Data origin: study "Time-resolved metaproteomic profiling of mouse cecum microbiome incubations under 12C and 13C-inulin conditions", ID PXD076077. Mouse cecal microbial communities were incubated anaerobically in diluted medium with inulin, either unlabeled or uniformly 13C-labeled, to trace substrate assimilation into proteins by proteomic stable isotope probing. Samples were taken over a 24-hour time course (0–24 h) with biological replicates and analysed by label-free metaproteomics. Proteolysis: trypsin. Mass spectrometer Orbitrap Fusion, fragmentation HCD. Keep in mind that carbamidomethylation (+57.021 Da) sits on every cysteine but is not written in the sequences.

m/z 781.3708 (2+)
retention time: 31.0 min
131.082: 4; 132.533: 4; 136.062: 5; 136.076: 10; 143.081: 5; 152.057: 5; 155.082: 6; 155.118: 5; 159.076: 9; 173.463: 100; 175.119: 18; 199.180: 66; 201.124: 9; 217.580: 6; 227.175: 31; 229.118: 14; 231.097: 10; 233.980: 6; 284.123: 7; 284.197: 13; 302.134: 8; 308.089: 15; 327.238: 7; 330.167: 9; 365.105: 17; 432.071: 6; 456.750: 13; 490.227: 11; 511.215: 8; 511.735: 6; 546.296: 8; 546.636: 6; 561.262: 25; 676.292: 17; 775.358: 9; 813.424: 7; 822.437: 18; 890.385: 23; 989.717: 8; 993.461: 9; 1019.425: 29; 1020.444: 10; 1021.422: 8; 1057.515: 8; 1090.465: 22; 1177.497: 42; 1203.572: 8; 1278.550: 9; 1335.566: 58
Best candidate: ILGTSAEDVDAAEDR
Assignment confidence: 99%
Molecular formula: C63H104N18O28
Precursor mass error: +0.2 ppm
Bonds covered: 11 of 14
Precursor neutral mass: 1560.727 Da
Specificity: one end was not made by the enzyme
Annotated peaks:
- 131.082: int. GT-CO
- 143.081: int. AA
- 159.076: int. GT
- 175.119: y1
- 199.180: a2
- 227.175: b2
- 284.197: b3
- 490.227: y4
- 561.262: y5
- 676.292: y6
- 775.358: y7
- 890.385: y8
- 1019.425: y9
- 1090.465: y10
- 1177.497: y11
- 1278.550: y12
- 1335.566: y13